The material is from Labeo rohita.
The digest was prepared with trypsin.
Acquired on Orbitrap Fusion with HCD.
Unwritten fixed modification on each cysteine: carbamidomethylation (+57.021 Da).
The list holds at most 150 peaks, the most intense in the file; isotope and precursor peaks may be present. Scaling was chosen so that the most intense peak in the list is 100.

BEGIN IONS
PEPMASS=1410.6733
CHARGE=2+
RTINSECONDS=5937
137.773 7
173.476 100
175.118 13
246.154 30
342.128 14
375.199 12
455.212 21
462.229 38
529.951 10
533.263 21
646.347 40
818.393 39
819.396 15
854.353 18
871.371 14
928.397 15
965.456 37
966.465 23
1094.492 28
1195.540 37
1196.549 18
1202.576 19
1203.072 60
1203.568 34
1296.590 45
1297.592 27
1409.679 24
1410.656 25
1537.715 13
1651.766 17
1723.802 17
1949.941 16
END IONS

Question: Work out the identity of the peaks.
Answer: 175.118 [y1 +R]; 246.154 [y2 +A]; 375.199 [y3 +E]; 462.229 [y4 +S]; 533.263 [y5 +A]; 646.347 [y6 +L]; 818.393 [y8 +GD]; 965.456 [y9 +F]; 1094.492 [y10 +E]; 1195.540 [y11 +T]; 1296.590 [y12 +T]; 1537.715 [y14 +QL]; 1651.766 [y15 +N]; 1949.941 [y19]; 1202.576 [y23^2]; 871.371 [b8]; 928.397 [b9 +G]; 854.353 [b8-NH3]; 1410.656 [prec^2]; 342.128 [PDE internal]; 455.212 [PDEL internal]; 819.396 [y8 M+1]; 966.465 [y9 M+1]; 1196.549 [y11 M+1]; 1297.592 [y12 M+1]

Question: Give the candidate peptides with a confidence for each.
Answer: SNTNPDELGGLANQLTTEFGDLASEAR (high)

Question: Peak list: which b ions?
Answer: b8 and b9.

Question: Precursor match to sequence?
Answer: The mass error is +3.9 ppm, as the calculated m/z is 1410.6678.